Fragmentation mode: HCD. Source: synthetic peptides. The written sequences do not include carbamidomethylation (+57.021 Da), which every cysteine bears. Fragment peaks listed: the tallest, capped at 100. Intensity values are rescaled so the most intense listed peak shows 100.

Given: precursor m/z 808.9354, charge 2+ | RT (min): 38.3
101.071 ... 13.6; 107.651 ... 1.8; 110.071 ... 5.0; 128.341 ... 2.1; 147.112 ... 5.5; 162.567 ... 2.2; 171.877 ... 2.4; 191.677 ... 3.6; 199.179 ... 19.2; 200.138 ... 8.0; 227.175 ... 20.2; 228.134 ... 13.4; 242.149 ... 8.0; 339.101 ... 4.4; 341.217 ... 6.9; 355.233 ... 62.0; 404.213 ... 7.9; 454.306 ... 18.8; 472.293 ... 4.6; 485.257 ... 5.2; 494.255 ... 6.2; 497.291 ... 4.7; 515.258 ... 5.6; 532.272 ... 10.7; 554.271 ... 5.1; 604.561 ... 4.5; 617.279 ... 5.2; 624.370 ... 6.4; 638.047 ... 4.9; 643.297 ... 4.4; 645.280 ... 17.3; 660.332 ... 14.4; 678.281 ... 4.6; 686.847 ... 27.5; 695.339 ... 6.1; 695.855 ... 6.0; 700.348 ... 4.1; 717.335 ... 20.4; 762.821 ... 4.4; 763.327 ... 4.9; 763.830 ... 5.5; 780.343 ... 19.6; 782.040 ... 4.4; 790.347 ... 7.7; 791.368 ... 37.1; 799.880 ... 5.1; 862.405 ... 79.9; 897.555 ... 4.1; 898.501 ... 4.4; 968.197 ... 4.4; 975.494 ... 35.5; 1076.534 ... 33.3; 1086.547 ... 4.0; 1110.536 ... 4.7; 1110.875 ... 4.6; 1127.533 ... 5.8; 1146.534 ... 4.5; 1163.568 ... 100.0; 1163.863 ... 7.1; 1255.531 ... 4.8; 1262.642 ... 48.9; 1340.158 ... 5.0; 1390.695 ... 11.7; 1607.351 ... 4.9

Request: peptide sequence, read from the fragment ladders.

Precursor m/z 808.9354, charge 2+, neutral mass 1615.856 Da.

Beginning at water plus a proton (19.018), read the y ions from the C-terminus:
y1 147.112: +128.094 = K
y3 404.213: +257.101 = possibly A + W, or C(+57.02) + P, or E + Q (order not shown)
y4 532.272: +128.059 = Q
y5 660.332: +128.060 = Q
y6 791.368: +131.036 = M
y7 862.405: +71.037 = A
y8 975.494: +113.089 = L/I
y9 1076.534: +101.040 = T
y10 1163.568: +87.034 = S
y11 1262.642: +99.074 = V
y12 1390.695: +128.053 = Q
Last y ion to MH+: 226.17 = a gap consistent with L/I + L/I

b ions, from the N-terminus, starting at a proton (1.007):
b2 227.175: +226.168 = a gap consistent with L/I + L/I
b3 355.233: +128.058 = Q

From these steps alone: {226.168}QVSTLAMQQ{257.101}K. L is written for L/I.

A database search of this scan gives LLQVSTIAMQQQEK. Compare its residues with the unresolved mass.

226.168 = LL (calculated 226.168)
257.101 = QE (calculated 257.101)
The peptide's calculated mass is 1615.860 Da.

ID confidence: high, 99%
What each peak is: [(101.07, "imm(Q)"), (147.11, "y1"), (199.18, "a2"), (200.14, "int QV-CO"), (227.18, "b2"), (228.13, "int QV"), (242.15, "int LQ"), (341.22, "int LQV"), (355.23, "b3"), (404.21, "y3"), (532.27, "y4"), (624.37, "b6-H2O"), (643.30, "y5-NH3"), (660.33, "y5"), (686.85, "y12-H2O 2+"), (695.86, "y12 2+"), (791.37, "y6"), (862.41, "y7"), (975.49, "y8"), (1076.53, "y9"), (1146.53, "y10-NH3"), (1163.57, "y10"), (1262.64, "y11"), (1390.70, "y12")]